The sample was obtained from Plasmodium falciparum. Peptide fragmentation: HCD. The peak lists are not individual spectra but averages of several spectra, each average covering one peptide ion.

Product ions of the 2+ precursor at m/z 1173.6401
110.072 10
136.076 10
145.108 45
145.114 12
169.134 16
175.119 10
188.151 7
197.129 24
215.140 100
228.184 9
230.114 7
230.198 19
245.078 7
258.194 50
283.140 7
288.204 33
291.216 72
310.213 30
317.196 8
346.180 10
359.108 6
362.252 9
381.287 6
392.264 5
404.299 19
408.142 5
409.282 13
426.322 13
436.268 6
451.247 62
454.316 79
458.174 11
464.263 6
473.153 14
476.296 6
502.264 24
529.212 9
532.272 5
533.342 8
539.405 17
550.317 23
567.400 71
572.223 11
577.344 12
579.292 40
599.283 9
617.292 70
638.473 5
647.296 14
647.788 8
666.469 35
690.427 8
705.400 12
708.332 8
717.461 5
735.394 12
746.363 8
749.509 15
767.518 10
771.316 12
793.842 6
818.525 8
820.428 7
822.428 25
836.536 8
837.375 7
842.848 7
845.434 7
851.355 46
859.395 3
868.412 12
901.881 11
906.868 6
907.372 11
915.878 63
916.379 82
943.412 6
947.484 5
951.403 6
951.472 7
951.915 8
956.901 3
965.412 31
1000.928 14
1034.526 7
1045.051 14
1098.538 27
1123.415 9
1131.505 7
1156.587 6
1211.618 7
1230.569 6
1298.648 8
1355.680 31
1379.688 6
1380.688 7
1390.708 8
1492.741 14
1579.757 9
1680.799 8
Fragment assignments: 291.216 y1 +K[+144.1021]; 451.247 y2 +C[+57.0215]; 550.317 y3 +V; 735.394 y5 +NA; 822.428 y6 +S; 951.472 y7 +E; 1098.538 y8 +F; 1211.618 y9 +I; 1298.648 y10 +S; 1355.680 y11 +G; 1492.741 y12 +H; 1579.757 y13 +S; 1045.051 y18 2+; 258.194 b1 +[+144.1021]-L; 454.316 b3 +PV; 567.400 b4 +L; 666.469 b5 +V; 767.518 b6 +T; 749.509 b6-H2O; 836.536 b7-H2O; 230.198 a1; 426.322 a3; 539.405 a4; 638.473 a5; 310.213 int. PVL; 409.282 int. PVLV; 110.072 imm H; 145.108 intact tag
Call: [+144.1021]-LPVLVTSHGSIFESNAVC[+57.0215]K[+144.1021]
Conf.: 99%
Monoisotopic mass: 2345.2657 Da; Cleavages seen: 16 of 18